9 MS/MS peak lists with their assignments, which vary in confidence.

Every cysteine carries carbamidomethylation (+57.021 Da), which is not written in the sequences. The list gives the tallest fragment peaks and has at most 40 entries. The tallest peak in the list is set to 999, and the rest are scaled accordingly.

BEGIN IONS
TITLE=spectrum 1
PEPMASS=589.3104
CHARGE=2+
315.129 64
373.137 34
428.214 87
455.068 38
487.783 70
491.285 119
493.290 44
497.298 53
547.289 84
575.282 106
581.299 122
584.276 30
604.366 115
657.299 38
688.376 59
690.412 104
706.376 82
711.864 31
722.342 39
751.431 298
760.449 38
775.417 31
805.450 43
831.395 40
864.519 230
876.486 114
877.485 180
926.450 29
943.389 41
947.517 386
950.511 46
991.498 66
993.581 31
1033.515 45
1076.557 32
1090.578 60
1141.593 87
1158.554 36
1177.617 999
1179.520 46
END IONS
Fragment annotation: 690.412 y5 | 876.486 y6 +W | 947.517 y7 +A | 1076.557 y8 +E | 831.395 b6 | 1177.617 parent
First choice: TEAWEK[hydroxyisobutyryl]SLK
Est. probability: 70%
Alternative assignments: TEAWEKSLK[hydroxyisobutyryl] (20%)
Source protein: Uroporphyrinogen-III synthase (Uros, P51163)

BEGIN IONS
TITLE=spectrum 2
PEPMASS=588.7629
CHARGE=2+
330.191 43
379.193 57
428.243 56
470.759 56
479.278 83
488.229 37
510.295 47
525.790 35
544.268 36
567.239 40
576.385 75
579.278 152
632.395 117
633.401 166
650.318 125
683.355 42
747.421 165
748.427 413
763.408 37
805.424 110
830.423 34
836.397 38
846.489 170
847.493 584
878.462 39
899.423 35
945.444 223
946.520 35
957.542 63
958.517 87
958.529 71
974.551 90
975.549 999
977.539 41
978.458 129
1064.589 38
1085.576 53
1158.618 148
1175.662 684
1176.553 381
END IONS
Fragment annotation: 683.355 y4 | 830.423 y5 +F | 945.444 y6 +D
First choice: ACDFK[hydroxyisobutyryl]YMR
Est. probability: 35%
Alternative assignments: none of these (65%)

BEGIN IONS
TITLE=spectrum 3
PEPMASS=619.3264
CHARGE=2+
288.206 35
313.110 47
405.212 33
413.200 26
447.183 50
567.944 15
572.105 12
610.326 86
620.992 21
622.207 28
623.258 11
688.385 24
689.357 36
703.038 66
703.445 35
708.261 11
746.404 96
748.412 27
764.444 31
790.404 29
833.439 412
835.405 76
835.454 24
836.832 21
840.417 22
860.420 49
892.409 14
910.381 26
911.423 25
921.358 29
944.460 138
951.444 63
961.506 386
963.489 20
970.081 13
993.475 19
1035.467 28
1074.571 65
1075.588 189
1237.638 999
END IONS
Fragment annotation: 288.206 y2 +LR | 746.404 y5 +K[hydroxyisobutyryl]ED | 833.439 y6 +S | 961.506 y7 +Q | 1074.571 y8 +L | 405.212 b3 +YLQ | 835.405 b6 +SK[hydroxyisobutyryl]E | 944.460 y7-NH3 | 689.357 b5-NH3 | 610.326 parent-H2O(2+) | 1237.638 parent
First choice: YLQSK[hydroxyisobutyryl]EDLR
Est. probability: 90%
Modifications: hydroxyisobutyrylation on K5 | Intensity explained: 71% | Source protein: Nesprin-2 (Syne2, Q6ZWQ0) | Stretches of unproven order: K5-E6, L8-R9

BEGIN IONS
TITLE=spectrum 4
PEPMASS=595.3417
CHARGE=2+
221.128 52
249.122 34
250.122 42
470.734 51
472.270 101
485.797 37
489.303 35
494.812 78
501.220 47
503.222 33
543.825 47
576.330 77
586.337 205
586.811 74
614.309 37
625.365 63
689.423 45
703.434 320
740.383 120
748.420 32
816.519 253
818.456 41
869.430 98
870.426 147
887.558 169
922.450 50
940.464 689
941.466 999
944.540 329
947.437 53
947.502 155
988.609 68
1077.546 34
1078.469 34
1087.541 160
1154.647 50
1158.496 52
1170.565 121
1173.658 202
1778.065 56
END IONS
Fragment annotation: 489.303 y4 | 703.434 y5 +K[hydroxyisobutyryl] | 816.519 y6 +L | 887.558 y7 +A | 988.609 y8 +T | 494.812 y8(2+) | 472.270 y4-NH3 | 485.797 y8-H2O(2+) | 586.337 parent-H2O(2+)
First choice: SNTALK[hydroxyisobutyryl]TIQK
Est. probability: 85%
Alternative assignments: none of these (15%)
Modifications: hydroxyisobutyrylation on K6 | Intensity explained: 24% | Source protein: Superkiller complex protein 3 (Skic3, F8VPK0) | Stretches of unproven order: S1-N2, T7-K10

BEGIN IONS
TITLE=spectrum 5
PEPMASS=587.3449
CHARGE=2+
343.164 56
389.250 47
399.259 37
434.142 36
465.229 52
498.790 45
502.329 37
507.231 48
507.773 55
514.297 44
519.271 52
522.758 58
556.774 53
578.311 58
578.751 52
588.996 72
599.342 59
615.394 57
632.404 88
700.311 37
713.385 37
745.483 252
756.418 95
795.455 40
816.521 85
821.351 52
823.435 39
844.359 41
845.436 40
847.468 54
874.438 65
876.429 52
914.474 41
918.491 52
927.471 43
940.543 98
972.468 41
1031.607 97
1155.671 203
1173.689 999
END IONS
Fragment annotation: 632.404 y5 | 745.483 y6 +L | 816.521 y7 +A | 1031.607 y9 +SQ | 756.418 b7 | 940.543 b9 +AI | 514.297 b10(2+) +S | 1173.689 parent | 399.259 internal-ALK[hydroxyisobutyryl]
First choice: AASQALK[hydroxyisobutyryl]AISK
Est. probability: 80%
Alternative assignments: AASQALKAISK[hydroxyisobutyryl] (5%); none of these (15%)
Source protein: Rho guanine nucleotide exchange factor 16 (Arhgef16, Q3U5C8)

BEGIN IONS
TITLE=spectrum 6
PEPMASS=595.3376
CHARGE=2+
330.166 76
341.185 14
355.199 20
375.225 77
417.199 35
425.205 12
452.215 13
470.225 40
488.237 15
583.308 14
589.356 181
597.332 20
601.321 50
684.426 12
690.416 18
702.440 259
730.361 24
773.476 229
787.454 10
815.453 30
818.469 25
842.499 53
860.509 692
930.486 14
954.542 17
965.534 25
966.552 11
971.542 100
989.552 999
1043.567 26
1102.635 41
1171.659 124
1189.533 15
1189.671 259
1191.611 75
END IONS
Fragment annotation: 375.225 y3 +DLK | 589.356 y4 +K[hydroxyisobutyryl] | 702.440 y5 +L | 773.476 y6 +A | 860.509 y7 +S | 989.552 y8 +E | 1102.635 y9 +L | 330.166 b3 +SLE | 417.199 b4 +S | 488.237 b5 +A | 601.321 b6 +L | 815.453 b7 +K[hydroxyisobutyryl] | 930.486 b8 +D | 1043.567 b9 +L | 684.426 y5-H2O | 842.499 y7-H2O | 971.542 y8-H2O | 470.225 b5-H2O | 583.308 b6-H2O | 787.454 a7 | 1189.671 parent
First choice: SLESALK[hydroxyisobutyryl]DLK
Est. probability: 90%
Modifications: hydroxyisobutyrylation on K7 | Intensity explained: 89% | Source protein: Actin-related protein 2/3 complex subunit 1B (Arpc1b, Q9WV32) | Stretches of unproven order: none

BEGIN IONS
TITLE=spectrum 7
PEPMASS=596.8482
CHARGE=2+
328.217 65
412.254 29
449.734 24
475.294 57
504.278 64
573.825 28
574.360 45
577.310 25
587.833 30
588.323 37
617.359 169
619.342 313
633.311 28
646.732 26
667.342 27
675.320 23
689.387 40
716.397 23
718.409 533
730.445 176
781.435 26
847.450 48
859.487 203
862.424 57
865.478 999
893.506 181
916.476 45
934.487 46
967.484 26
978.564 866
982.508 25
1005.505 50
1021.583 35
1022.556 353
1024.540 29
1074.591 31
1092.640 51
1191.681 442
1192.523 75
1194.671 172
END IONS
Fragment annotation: 619.342 y4 | 718.409 y5 +V | 865.478 y6 +F | 978.564 y7 +I | 475.294 b4 | 574.360 b5 +V
First choice: TIIFVETK[hydroxyisobutyryl]R
Est. probability: 90%
Modifications: hydroxyisobutyrylation on K8 | Intensity explained: 51% | Source protein: Probable ATP-dependent RNA helicase DDX17 (Ddx17, Q501J6) | Stretches of unproven order: T1-I2, E6-R9

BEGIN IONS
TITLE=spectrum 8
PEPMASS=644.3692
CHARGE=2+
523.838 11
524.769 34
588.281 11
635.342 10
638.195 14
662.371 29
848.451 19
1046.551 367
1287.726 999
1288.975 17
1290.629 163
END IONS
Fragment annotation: 662.371 y5 | 848.451 y6 +W | 1046.551 y8 +PT | 1287.726 parent
First choice: KIPTWK[hydroxyisobutyryl]ETAK
Est. probability: 30%
Alternative assignments: KIPTWKETAK[hydroxyisobutyryl] (10%); none of these (60%)

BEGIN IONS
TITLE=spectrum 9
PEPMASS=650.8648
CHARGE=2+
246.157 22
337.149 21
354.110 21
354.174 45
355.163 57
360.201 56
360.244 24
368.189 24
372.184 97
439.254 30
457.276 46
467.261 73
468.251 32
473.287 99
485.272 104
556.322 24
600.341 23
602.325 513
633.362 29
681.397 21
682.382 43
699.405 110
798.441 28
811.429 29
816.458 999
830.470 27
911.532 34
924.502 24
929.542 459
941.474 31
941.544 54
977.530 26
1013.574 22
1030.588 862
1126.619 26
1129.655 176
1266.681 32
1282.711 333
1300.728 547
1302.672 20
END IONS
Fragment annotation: 602.325 y5 | 816.458 y6 +K[hydroxyisobutyryl] | 929.542 y7 +I | 485.272 b4 | 699.405 b5 +K[hydroxyisobutyryl] | 1126.619 b9 | 798.441 y6-H2O | 911.532 y7-H2O | 354.174 b3-H2O | 355.163 b3-NH3 | 467.261 b4-H2O | 468.251 b4-NH3 | 681.397 b5-H2O | 682.382 b5-NH3 | 457.276 a4 | 1300.728 parent
First choice: NKEIK[hydroxyisobutyryl]DALQR
Est. probability: 40%
Alternative assignments: none of these (60%)

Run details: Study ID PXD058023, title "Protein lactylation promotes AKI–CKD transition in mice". Taxon: Mus musculus. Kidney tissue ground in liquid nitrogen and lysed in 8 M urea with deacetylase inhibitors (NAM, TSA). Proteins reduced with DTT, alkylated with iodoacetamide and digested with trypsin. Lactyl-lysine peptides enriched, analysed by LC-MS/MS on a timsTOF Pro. Proteins were cut into peptides with trypsin. The experiment used timsTOF Pro as its mass spectrometer. Processing: isotope clusters collapsed and converted to charge 1; other peaks left as measured.